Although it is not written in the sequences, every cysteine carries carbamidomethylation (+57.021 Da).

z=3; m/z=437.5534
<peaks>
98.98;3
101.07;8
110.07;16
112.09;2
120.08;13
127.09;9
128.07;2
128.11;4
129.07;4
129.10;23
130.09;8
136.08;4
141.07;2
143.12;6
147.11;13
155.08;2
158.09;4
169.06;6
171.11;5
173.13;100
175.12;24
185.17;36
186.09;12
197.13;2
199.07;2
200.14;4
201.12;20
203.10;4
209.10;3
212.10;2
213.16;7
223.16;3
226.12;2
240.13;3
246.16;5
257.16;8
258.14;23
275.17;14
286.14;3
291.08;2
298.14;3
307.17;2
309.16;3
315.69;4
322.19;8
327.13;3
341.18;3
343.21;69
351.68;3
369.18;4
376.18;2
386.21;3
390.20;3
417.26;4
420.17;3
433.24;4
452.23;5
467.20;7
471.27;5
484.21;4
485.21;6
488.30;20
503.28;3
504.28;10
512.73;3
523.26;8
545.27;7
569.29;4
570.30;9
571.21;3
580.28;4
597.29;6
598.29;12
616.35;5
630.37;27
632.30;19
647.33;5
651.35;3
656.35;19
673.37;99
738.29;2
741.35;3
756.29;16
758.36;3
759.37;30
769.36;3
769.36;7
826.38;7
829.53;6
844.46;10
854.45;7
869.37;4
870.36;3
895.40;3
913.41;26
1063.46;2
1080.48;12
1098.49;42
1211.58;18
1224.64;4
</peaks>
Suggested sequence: VLGQSGHSSDPAR
Match confidence: 99%
Modified residues: none
Elemental formula: C53H87N19O20
Intensity explained: 31%
Source protein: Acetylornithine deacetylase (argE, A0ABD0BNF1)
Protein positions: 189-201
Taxon: Enterobacter cloacae
Measured neutral mass: 1309.638 Da
Order taken from the database: G3-Q4, S9-D10
Marked peaks: 343.21 [y3], 1098.49 [y11], 185.17 [a2], 913.41 [y9], 175.12 [y1], 632.30 [y6], 1211.58 [y12], 110.07 [imm. H], 1080.48 [y11-H2O], 101.07 [imm. Q], 213.16 [b2], 826.38 [y8], 545.27 [y5], 597.29 [y12-H2O^2], 246.16 [y2], 158.09 [y1-NH3], 769.36 [y7], 895.40 [y9-H2O], 512.73 [y10-NH3^2], 376.18 [y7-H2O^2], 112.09 [imm. R-NH3]

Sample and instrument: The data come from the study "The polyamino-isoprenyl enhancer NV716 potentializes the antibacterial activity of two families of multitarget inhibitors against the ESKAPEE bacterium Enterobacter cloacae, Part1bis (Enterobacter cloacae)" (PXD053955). Sample: Enterobacter cloacae. The study tests whether the membrane-permeabilizing enhancer NV716 lets oxadiazolone (OX) and cyclipostin/cyclophostin (CyC) inhibitors act on Enterobacter cloacae. It identifies their protein targets by click-chemistry activity-based protein profiling. Cultures were treated with alkyne probes iBPyneOX or CyC32yne plus NV716, or DMSO plus NV716 as the control. Biotin-clicked proteins were enriched on streptavidin and compared by label-free quantification. Sample details: strain: ATCC 23355; material: cell lysate; extract: streptavidin enrichment of click-labelled proteins. The protease here was trypsin. Measured on Q Exactive Plus. Multiply charged fragments may be listed at their singly charged m/z, since the data were charge-deconvoluted.